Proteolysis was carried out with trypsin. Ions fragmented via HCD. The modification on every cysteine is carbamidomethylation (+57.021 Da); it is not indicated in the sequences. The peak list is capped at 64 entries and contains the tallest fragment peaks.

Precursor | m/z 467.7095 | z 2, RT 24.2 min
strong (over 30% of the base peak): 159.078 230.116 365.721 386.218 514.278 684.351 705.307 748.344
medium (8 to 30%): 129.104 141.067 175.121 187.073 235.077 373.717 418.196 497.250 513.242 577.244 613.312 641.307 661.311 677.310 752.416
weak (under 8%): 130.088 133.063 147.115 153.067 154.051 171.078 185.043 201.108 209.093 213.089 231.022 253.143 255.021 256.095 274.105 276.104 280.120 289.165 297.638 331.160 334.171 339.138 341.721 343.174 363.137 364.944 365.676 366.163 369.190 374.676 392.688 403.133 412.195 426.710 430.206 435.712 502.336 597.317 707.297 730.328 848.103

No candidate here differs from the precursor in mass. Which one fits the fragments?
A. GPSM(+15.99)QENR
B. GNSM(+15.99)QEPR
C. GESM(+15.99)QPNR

Option C. Matched b and y ions stand at 2 for A, 1 for B and 10 for C.

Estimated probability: 99%
Assigned peaks: y3 at 386.22, y6 at 748.34, y4 at 514.28, y6-CH4SO at 684.35, a2 at 159.08, b2 at 187.07, y4-NH3 at 497.25, y5 at 661.31, y1 at 175.12, b3 at 274.11, b4-H2O at 403.13, y5-CH4SO at 597.32, y6-H2O++ at 365.68, y6++ at 374.68, b3-H2O at 256.10, internal-SM(+15.99)Q at 363.14, precursor-CH4SO++ at 435.71, y5++ at 331.16, y6-H2O at 730.33, y6-NH3++ at 366.16, y3-NH3 at 369.19, y2 at 289.17